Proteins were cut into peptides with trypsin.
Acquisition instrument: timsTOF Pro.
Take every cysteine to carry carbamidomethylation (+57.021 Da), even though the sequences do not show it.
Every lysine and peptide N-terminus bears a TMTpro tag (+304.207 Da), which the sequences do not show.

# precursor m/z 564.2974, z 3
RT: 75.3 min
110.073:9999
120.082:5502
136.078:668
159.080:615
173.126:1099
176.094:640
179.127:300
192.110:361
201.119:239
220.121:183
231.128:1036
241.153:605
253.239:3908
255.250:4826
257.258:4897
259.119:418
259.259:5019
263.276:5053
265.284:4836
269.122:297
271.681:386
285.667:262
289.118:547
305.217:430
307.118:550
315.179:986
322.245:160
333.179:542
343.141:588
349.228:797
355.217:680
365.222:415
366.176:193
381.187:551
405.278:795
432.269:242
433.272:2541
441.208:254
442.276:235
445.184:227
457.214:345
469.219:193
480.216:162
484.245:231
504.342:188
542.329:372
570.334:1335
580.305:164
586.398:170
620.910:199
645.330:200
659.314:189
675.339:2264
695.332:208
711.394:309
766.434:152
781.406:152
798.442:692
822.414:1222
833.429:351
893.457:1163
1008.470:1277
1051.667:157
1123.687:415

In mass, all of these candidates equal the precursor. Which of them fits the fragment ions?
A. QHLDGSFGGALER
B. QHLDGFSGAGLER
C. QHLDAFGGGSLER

Candidate C, QHLDAFGGGSLER. b and y ions matched in the spectrum: 6 for A, 6 for B and 8 for C.

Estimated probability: 99%
Annotated peaks: 110.073: H immonium; 120.082: F immonium; 285.667: b2++; 366.176: int. HLD; 405.278: a1; 433.272: b1; 542.329: a2; 570.334: b2; 675.339: y7; 781.406: b4-NH3; 798.442: b4; 822.414: y8; 893.457: y9; 1008.470: y10